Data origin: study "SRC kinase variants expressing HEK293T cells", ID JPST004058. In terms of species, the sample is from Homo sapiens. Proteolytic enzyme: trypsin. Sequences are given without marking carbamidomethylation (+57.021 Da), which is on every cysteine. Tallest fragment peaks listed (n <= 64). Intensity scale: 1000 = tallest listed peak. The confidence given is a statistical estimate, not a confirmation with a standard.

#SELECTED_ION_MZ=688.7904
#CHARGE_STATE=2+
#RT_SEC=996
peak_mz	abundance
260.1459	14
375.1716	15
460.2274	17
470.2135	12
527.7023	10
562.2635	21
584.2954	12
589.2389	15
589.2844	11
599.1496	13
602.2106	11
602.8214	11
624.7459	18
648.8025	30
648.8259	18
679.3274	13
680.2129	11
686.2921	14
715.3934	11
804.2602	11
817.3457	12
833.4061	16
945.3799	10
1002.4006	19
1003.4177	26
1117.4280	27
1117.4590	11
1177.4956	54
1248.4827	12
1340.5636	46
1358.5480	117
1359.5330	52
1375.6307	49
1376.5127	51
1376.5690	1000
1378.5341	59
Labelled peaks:
460.23 y4+
945.38 y7+ +EY[+79.9663]L
1002.40 y8+ +G
1117.43 y9+ +D
1248.48 y10+ +M
624.75 y10++
260.15 b2+ +KM
375.17 b3+ +D
804.26 b6+ +GEY[+79.9663]
1376.57 prec+
Interpretation: KMDGEY[+79.9663]LGNNR
Reliability: 90%
Competing matches: nothing close
PTMs: phosphorylation on Y6 | Molecular formula: C53H86N17O22PS | Mass error: +5.1 ppm | Intensity explained: 62% | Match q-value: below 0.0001 | Source protein: Msx2-interacting protein (SPEN, Q96T58) | Position in protein: 495-505 | Observed mass: 1375.566 Da | Residues whose order the peaks leave open: E5-Y6, G8-R11